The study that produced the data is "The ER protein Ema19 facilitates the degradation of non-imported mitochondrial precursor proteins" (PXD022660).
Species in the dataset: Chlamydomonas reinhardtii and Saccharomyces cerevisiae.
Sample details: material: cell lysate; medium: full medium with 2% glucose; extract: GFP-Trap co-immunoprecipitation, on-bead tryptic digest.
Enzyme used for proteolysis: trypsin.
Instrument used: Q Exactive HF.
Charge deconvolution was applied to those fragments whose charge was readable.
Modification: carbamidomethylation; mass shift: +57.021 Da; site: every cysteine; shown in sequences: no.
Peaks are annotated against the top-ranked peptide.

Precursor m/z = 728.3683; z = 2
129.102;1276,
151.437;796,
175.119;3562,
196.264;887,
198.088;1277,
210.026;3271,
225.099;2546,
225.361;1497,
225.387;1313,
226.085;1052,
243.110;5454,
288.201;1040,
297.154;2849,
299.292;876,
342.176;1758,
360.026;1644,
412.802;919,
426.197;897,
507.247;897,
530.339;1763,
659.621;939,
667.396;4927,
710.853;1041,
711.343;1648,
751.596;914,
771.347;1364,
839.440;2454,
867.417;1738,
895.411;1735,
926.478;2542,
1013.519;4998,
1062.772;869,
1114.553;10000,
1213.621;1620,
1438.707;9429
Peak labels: [(175.119, "y1"), (225.099, "b2-H2O"), (226.085, "b2-NH3"), (243.110, "b2"), (288.201, "y2"), (342.176, "b3"), (426.197, "b4-NH3"), (530.339, "y4"), (667.396, "y5"), (839.440, "y7"), (926.478, "y8"), (1013.519, "y9"), (1114.553, "y10"), (1213.621, "y11")]
Call: QNVTSSGDHNKLR 99%
Modified residues: none | Monoisotopic mass: 1454.7226 Da | Matched intensity: 55% | Bonds covered: 9 of 12 | Organism: Saccharomyces cerevisiae | Measured neutral mass: 1454.722 Da | Order not shown by the fragments: Q1-N2, G7-D8, N10-K11